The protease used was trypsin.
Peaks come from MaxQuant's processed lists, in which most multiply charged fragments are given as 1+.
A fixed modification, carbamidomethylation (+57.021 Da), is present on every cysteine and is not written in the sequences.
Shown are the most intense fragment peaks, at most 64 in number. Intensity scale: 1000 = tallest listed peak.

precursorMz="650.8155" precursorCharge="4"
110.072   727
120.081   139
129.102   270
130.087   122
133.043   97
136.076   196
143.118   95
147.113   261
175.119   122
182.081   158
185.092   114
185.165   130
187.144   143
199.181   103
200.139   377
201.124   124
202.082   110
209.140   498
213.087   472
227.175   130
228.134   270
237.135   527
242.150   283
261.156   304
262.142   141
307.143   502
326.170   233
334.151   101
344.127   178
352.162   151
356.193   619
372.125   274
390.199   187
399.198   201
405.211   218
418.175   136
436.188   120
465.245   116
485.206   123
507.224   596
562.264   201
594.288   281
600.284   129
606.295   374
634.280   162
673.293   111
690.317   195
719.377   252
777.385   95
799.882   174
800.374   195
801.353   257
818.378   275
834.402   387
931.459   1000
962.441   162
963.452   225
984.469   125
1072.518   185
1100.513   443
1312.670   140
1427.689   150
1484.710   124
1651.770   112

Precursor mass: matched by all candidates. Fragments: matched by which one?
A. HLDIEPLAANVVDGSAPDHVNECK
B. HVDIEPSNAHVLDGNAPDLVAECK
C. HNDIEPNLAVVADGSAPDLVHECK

HVDIEPSNAHVLDGNAPDLVAECK, option B.

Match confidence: 99%
Identified fragments: 147.113 [y1]; 307.143 [y2]; 436.188 [y3]; 507.224 [y4]; 606.295 [y5]; 719.377 [y6]; 834.402 [y7]; 931.459 [y8]; 237.135 [b2]; 352.162 [b3]; 465.245 [b4]; 594.288 [b5]; 963.452 [b9]; 1100.513 [b10]; 1312.670 [b12]; 1427.689 [b13]; 1484.710 [b14]; 799.882 [b15++]; 129.102 [y1-H2O]; 130.087 [y1-NH3]; 418.175 [y3-H2O]; 334.151 [b3-H2O]; 1651.770 [b16-H2O]; 209.140 [a2]; 1072.518 [a10]; 185.092 [internal PS]; 202.082 [internal SN]; 213.087 [internal PD]; 326.170 [internal PDL]; 110.072 [imm. H]; 133.043 [imm. C(cam)]